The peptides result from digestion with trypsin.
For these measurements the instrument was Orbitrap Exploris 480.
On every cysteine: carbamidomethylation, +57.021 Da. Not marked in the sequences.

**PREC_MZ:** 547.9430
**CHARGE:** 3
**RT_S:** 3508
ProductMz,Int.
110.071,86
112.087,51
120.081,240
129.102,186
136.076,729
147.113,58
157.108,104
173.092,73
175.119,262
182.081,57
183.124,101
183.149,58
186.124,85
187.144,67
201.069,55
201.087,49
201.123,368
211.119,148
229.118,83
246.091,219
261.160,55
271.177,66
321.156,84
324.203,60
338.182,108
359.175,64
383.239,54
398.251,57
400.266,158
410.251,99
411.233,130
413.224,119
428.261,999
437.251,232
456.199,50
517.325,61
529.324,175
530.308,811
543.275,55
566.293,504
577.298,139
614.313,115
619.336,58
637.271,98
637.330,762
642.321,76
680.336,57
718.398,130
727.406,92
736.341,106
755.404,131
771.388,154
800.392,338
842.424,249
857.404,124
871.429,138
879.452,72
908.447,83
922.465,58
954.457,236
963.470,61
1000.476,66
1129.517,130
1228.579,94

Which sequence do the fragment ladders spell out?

The precursor at m/z 547.9430, charge 3+, has a neutral mass of 1640.807 Da.

The y-ion series, read from the C-terminus, with a start of 19.018 (water plus a proton):
y1 175.119: +156.101 = R
y2 338.182: +163.063 = Y
y3 437.251: +99.069 = V
y4 566.293: +129.042 = E
y5 637.330: +71.037 = A
y6 800.392: +163.062 = Y
y7 871.429: +71.037 = A
y8 1000.476: +129.047 = E
y9 1129.517: +129.041 = E
y10 1228.579: +99.062 = V
Difference between MH+ and the last y ion: 413.24 = a gap of unknown composition

Stepping through the b ions from the N-terminus, beginning from a proton (1.007):
b2 229.118: +228.111 = a gap that fits D + L/I, or E + V, or M + P (order open)
b? 771.388: +542.270 = a gap of unknown composition
b? 842.424: +71.036 = A

From b 229.118, y 1228.579 and the neutral mass: 185.12 = a gap that fits G + K (order open)

Sequence with mass gaps: [gap 228.111][gap 185.12]VEEAYAEVYR.

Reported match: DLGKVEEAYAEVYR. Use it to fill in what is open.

Gap 228.111 -> DL (228.111)
Gap 185.12 -> GK (185.116)
The peptide's calculated mass is 1640.805 Da.

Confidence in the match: firm
Identified fragments: 112.087 is imm(R-NH3) | 136.076 is imm(Y) | 157.108 is y1-H2O | 173.092 is internal EA-CO | 175.119 is y1 | 186.124 is internal GK | 201.087 is internal EA | 201.123 is a2 | 229.118 is b2 | 321.156 is y2-NH3 | 338.182 is y2 | 437.251 is y3 | 566.293 is y4 | 637.330 is y5 | 771.388 is b7 | 800.392 is y6 | 842.424 is b8 | 871.429 is y7 | 1000.476 is y8 | 1129.517 is y9 | 1228.579 is y10